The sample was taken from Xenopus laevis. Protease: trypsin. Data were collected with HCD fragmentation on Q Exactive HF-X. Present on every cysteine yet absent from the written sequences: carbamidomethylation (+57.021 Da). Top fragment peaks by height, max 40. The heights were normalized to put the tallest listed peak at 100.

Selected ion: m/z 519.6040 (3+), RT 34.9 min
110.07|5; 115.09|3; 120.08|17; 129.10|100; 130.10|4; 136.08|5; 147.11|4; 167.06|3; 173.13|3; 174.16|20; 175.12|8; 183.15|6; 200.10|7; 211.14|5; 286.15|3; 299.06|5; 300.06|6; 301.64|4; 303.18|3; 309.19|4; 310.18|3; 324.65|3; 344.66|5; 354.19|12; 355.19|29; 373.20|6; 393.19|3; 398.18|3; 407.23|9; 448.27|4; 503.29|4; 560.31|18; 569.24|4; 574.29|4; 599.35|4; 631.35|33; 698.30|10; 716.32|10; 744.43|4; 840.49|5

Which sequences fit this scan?
SGWHTFPIAGSIQR
Est. probability: 99%

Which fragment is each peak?
y1 = 175.12, y2 = 303.18, y4 = 503.29, y5 = 560.31, y6 = 631.35, y7 = 744.43, b5 = 569.24, b6 = 716.32, y2-NH3 = 286.15, b6-H2O = 698.30, b7-H2O++ = 398.18, Imm-H = 110.07, Imm-F = 120.08

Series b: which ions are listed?
b5 and b6.

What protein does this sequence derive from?
Inhibin beta A chain (inhba.L, A0A1L8FWM6), residues 207 to 220 (other genes whose proteins hold it: 1).